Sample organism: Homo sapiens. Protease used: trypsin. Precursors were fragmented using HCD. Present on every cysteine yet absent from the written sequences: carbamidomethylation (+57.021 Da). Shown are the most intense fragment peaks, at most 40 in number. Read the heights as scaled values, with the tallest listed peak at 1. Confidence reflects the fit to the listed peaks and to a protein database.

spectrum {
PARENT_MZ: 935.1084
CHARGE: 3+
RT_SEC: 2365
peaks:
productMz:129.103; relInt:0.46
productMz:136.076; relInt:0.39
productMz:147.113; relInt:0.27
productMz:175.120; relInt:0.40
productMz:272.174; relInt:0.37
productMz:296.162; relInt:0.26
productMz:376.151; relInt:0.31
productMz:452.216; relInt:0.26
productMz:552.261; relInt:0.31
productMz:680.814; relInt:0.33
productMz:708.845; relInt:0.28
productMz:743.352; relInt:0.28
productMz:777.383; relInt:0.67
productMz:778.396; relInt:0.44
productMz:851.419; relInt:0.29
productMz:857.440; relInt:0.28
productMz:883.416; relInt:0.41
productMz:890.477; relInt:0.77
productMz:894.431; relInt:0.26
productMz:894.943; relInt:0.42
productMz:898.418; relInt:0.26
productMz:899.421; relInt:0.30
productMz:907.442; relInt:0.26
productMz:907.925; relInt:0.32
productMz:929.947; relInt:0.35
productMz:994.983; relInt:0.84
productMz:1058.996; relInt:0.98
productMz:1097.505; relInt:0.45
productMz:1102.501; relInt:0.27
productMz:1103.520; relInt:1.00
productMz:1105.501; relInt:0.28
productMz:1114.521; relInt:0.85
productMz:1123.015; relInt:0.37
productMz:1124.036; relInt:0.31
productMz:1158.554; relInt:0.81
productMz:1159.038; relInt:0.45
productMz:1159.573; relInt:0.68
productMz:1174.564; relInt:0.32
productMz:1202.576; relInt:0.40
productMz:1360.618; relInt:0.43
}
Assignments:
175.120,y1 +R
1103.520,y9
552.261,y9²⁺
1174.564,y10 +A
1360.618,y12 +GE
680.814,y12²⁺
894.431,y17²⁺
929.947,y18²⁺ +A
1058.996,y20²⁺ +EE
1123.015,y21²⁺ +Q
1158.554,y22²⁺ +A
883.416,y26³⁺
1114.521,y21-NH3²⁺
296.162,b3-H2O
136.076,imm. Y
Matches:
1. (ac)-LTGSSAQEEASGVALGEAPDHSYESLR | 90%
Modified residues: acetylation on the N-terminus
Elemental formula: C117H183N33O47
Mass error: +3.2 ppm
Intensity explained: 43%
Backbone bonds with an ion: 10 of 26
From protein: Delta(3,5)-Delta(2,4)-dienoyl-CoA isomerase, mitochondrial (ECH1, Q13011)
Residues whose order the peaks leave open: T2-S5, S11-L15, G16-E17, P19-L26